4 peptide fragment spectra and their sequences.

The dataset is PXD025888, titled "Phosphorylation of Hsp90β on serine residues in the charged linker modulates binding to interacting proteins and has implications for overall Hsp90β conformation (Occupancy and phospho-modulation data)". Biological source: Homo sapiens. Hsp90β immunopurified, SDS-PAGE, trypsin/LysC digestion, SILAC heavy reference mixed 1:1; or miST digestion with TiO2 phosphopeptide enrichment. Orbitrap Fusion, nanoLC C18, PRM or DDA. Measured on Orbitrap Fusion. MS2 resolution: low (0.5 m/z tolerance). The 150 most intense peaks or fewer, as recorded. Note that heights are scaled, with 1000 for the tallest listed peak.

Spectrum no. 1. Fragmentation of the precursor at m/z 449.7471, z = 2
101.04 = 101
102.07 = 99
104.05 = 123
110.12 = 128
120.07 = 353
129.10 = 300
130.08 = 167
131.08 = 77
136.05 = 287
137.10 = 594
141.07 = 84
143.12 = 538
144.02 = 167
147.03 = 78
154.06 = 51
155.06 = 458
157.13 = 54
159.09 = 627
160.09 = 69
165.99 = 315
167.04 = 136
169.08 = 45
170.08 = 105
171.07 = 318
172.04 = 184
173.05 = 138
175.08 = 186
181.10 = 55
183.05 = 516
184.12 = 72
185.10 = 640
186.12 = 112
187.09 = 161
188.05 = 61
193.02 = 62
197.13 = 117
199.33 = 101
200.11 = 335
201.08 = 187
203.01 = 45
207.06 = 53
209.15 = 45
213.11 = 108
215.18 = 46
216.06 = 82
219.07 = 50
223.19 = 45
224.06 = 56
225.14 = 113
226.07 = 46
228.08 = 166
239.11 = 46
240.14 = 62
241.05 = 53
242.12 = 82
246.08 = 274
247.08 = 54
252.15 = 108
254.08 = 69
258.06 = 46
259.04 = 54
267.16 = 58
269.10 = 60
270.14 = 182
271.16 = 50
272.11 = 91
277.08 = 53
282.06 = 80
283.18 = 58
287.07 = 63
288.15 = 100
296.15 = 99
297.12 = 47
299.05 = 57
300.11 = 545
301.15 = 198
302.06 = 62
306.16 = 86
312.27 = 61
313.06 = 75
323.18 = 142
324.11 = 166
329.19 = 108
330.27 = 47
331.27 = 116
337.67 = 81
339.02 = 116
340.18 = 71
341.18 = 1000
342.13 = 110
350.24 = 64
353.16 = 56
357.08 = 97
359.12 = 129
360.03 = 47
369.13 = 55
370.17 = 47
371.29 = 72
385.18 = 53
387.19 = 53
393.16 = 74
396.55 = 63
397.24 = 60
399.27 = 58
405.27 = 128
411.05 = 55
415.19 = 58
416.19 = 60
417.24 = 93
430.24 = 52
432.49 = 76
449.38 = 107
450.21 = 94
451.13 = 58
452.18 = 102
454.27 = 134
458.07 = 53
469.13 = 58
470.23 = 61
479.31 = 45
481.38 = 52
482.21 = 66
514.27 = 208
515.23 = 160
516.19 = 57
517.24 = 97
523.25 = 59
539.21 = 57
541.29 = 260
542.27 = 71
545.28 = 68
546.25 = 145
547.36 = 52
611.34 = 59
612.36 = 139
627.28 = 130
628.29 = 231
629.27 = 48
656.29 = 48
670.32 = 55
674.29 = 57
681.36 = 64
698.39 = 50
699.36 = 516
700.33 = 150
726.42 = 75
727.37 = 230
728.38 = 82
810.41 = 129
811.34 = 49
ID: AQSASLWK(+8.01) (prob. 0.99)
Protein's organism: Homo sapiens | Observed mass: 897.480 Da | Order taken from the database: A1-Q2
Fragment annotation: 155.06 [y1 +K(+8.01)], 341.18 [y2 +W], 454.27 [y3 +L], 541.29 [y4 +S], 612.36 [y5 +A], 699.36 [y6 +S], 200.11 [b2 +AQ], 287.07 [b3 +S], 137.10 [y1-H2O], 323.18 [y2-H2O], 324.11 [y2-NH3], 523.25 [y4-H2O], 681.36 [y6-H2O], 810.41 [y7-NH3], 183.05 [b2-NH3], 269.10 [b3-H2O], 270.14 [b3-NH3], 726.42 [b7-H2O], 159.09 [immonium W], 542.27 [y4 M+1], 700.33 [y6 M+1], 811.34 [y7-NH3 M+1]

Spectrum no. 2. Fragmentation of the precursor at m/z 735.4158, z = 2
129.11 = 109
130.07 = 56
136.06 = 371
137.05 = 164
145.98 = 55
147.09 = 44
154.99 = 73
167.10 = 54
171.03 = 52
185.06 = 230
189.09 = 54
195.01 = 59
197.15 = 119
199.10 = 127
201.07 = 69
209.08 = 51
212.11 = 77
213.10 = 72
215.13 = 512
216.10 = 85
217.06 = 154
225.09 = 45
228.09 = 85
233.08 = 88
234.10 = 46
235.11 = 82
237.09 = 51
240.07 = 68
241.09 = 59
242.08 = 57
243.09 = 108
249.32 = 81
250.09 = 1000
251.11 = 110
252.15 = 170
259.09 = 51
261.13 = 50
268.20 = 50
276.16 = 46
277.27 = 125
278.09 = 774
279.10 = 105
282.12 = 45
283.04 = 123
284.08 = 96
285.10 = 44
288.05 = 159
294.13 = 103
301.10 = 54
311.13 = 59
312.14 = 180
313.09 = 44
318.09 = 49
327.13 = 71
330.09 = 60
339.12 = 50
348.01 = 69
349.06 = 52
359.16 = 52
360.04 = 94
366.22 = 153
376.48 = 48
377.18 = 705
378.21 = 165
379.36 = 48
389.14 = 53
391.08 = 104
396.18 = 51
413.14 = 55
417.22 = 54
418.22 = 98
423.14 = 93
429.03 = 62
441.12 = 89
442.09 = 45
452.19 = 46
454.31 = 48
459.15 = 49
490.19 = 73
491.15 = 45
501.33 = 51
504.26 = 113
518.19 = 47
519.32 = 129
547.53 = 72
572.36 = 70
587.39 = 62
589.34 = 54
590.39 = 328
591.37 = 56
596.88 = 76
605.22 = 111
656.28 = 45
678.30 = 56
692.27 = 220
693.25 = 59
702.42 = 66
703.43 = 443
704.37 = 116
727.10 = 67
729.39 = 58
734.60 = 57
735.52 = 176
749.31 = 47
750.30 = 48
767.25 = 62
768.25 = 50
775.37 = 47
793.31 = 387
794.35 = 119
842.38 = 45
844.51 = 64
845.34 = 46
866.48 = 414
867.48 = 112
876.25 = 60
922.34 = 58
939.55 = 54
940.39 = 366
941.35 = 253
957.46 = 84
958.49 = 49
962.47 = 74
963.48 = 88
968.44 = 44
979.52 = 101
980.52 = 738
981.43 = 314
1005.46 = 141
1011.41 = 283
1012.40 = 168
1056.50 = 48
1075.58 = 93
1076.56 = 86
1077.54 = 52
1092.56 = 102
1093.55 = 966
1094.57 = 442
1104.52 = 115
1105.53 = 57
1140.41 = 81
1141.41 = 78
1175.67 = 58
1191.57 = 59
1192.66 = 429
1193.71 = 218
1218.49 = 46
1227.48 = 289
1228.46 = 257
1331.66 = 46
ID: NYVLNYLATR(+10.01)PK(+8.01) (prob. 0.99)
Protein's organism: Homo sapiens | Observed mass: 1468.817 Da | Order taken from the database: N1-Y2, P11-K12
Fragment annotation: 252.15 [y2 +PK(+8.01)], 418.22 [y3 +R(+10.01)], 519.32 [y4 +T], 590.39 [y5 +A], 703.43 [y6 +L], 866.48 [y7 +Y], 980.52 [y8 +N], 1093.55 [y9 +L], 1192.66 [y10 +V], 278.09 [b2 +NY], 377.18 [b3 +V], 490.19 [b4 +L], 767.25 [b6 +NY], 235.11 [y2-NH3], 501.33 [y4-H2O], 572.36 [y5-H2O], 963.48 [y8-NH3], 1075.58 [y9-H2O], 1175.67 [y10-NH3], 261.13 [b2-NH3], 359.16 [b3-H2O], 360.04 [b3-NH3], 749.31 [b6-H2O], 750.30 [b6-NH3], 250.09 [a2], 136.06 [immonium Y], 378.21 [b3 M+1], 591.37 [y5 M+1], 704.37 [y6 M+1], 867.48 [y7 M+1], 981.43 [y8 M+1], 1094.57 [y9 M+1], 1193.71 [y10 M+1]

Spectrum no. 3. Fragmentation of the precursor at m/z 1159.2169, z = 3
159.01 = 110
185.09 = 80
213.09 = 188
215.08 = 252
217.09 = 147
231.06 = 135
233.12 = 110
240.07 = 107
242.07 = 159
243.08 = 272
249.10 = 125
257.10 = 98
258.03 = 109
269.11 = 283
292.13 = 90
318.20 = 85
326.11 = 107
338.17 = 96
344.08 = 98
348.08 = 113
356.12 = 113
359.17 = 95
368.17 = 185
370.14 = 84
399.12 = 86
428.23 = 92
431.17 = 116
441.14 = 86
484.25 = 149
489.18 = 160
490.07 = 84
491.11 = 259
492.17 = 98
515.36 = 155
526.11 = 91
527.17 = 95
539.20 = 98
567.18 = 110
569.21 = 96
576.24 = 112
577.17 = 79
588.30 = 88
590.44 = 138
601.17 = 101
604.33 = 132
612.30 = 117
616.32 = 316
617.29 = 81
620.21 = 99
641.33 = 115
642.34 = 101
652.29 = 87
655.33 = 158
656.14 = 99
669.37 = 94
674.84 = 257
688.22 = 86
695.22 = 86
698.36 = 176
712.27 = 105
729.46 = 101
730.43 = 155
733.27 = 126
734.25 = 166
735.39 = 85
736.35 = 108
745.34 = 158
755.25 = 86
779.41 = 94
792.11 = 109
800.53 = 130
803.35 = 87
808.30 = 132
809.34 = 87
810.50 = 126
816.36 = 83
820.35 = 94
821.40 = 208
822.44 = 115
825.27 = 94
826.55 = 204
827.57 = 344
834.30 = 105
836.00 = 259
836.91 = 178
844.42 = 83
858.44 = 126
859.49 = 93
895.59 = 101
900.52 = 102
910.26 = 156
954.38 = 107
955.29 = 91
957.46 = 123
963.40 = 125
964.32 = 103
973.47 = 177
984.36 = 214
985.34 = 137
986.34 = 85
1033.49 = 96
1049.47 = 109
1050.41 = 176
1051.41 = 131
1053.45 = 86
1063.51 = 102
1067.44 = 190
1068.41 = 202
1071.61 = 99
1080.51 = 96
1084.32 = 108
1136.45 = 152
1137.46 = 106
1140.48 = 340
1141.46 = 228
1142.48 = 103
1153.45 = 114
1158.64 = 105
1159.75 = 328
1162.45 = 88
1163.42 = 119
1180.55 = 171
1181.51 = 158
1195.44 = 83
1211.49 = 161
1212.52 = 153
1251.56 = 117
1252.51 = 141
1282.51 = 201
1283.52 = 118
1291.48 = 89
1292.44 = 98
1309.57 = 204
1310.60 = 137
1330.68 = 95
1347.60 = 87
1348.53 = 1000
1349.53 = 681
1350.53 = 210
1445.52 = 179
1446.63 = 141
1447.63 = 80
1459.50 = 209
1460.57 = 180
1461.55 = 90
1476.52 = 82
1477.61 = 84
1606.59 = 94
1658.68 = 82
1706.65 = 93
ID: EIIQQGPDWLELSEMTEQPDYDLETFVNK(+8.01) (prob. 0.99)
Protein's organism: Homo sapiens | Observed mass: 3474.629 Da | Order taken from the database: E1-I2, P7-W9, E11-M15, T16-Q18, N28-K29
Fragment annotation: 269.11 [y2 +NK(+8.01)], 368.17 [y3 +V], 515.36 [y4 +F], 616.32 [y5 +T], 745.34 [y6 +E], 858.44 [y7 +L], 973.47 [y8 +D], 1136.45 [y9 +Y], 1251.56 [y10 +D], 1348.53 [y11 +P], 1706.65 [y14 +TEQ], 243.08 [b2 +EI], 356.12 [b3 +I], 484.25 [b4 +Q], 612.30 [b5 +Q], 669.37 [b6 +G], 1067.44 [b9 +PDW], 1180.55 [b10 +L], 338.17 [b3-H2O], 652.29 [b6-NH3], 1049.47 [b9-H2O], 1050.41 [b9-NH3], 215.08 [a2], 641.33 [a6], 1309.57 [b11 or b22(2+)], 159.01 [immonium W], 617.29 [y5 M+1], 1051.41 [b9-NH3 M+1], 1137.46 [y9 M+1], 1181.51 [b10 M+1], 1349.53 [y11 M+1]

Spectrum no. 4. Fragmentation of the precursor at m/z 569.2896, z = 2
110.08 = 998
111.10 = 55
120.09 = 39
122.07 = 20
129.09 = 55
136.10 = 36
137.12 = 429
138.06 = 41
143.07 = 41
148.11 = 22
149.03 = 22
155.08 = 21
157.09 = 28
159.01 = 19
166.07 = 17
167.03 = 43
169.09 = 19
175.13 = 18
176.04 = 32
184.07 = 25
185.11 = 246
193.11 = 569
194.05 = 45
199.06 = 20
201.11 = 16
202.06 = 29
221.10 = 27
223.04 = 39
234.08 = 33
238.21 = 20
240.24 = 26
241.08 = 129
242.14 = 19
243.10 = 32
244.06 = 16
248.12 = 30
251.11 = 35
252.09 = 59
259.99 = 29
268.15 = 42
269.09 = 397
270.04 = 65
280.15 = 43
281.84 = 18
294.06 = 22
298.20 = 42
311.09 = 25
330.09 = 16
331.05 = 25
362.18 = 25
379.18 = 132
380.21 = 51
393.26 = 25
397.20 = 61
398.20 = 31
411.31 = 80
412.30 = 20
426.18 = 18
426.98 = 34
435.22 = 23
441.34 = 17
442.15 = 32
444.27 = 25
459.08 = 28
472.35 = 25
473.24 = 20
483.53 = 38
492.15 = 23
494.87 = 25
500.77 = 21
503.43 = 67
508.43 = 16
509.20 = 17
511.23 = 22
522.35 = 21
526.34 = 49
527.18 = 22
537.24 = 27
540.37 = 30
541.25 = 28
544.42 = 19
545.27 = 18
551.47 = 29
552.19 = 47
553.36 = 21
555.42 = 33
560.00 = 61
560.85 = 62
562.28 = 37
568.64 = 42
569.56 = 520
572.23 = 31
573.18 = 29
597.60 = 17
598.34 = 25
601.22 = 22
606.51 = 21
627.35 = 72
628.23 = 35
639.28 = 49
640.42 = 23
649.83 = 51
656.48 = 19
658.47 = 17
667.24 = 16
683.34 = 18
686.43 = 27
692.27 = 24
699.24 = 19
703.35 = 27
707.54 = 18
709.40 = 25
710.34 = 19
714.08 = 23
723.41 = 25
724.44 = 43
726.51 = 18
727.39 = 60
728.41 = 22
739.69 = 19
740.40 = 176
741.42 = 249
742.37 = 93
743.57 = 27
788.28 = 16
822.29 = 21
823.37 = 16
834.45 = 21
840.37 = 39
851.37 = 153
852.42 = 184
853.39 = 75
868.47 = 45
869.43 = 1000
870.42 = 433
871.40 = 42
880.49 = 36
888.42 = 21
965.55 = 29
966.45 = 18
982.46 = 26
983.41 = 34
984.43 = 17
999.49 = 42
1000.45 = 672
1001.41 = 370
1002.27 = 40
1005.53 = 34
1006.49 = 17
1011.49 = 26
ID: HMQNSEIIR(+10.01) (prob. 0.99)
Protein's organism: Homo sapiens | Observed mass: 1136.565 Da | Order taken from the database: none
Fragment annotation: 185.11 [y1 +R(+10.01)], 298.20 [y2 +I], 411.31 [y3 +I], 540.37 [y4 +E], 627.35 [y5 +S], 741.42 [y6 +N], 869.43 [y7 +Q], 1000.45 [y8 +M], 269.09 [b2 +HM], 397.20 [b3 +Q], 511.23 [b4 +N], 840.37 [b7 +SEI], 280.15 [y2-H2O], 393.26 [y3-H2O], 522.35 [y4-H2O], 723.41 [y6-H2O], 851.37 [y7-H2O], 852.42 [y7-NH3], 982.46 [y8-H2O], 251.11 [b2-H2O], 379.18 [b3-H2O], 241.08 [a2], 412.30 [y3 M+1], 628.23 [y5 M+1], 742.37 [y6 M+1], 853.39 [y7-NH3 M+1], 870.42 [y7 M+1], 1001.41 [y8 M+1]